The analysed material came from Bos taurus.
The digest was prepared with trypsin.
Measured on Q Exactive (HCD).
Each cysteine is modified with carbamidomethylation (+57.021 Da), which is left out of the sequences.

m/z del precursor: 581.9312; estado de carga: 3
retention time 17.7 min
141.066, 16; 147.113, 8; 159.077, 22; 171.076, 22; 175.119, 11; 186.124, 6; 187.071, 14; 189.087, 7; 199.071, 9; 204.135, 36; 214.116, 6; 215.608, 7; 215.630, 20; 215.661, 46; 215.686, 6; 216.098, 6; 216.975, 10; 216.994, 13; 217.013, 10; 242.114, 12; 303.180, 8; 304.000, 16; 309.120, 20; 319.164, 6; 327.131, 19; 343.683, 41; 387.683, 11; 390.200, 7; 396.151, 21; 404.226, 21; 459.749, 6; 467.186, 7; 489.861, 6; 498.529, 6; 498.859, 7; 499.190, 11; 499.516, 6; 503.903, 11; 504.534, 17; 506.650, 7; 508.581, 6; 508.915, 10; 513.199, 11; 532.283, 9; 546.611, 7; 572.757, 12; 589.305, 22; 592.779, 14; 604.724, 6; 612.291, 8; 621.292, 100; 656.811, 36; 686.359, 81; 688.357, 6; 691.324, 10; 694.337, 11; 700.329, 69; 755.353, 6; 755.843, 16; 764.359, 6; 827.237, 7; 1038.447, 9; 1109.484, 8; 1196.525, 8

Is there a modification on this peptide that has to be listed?
No modification to report.

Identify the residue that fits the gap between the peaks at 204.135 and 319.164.
A residue mass of 115.027, that of aspartate (D), matches the observed gap of 115.029.

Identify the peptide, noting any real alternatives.
  ESQSAGGEERPPEADGK, probability 99%

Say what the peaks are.
- y1, 147.113
- y2, 204.135
- y3, 319.164
- y4, 390.200
- y11 2+, 592.779
- y12 2+, 621.292
- y13 2+, 656.811
- y14 2+, 700.329
- y15 2+, 764.359
- y2-H2O, 186.124
- y12-H2O 2+, 612.291
- y14-H2O 2+, 691.324
- y15-H2O 2+, 755.353
- y15-NH3 2+, 755.843
- b2-H2O, 199.071
- b3-H2O, 327.131
- a2, 189.087
- SAG internal, 216.098

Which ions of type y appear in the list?
y1, y2, y3, y4, y11, y12, y13, y14 and y15.

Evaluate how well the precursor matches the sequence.
Calculation gives m/z 581.9309, hence an error of +0.6 ppm.

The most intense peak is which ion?
The annotation at m/z 621.292 is y12 2+, which stands for the last 12 residues (GGEERPPEADGK), charge 2+.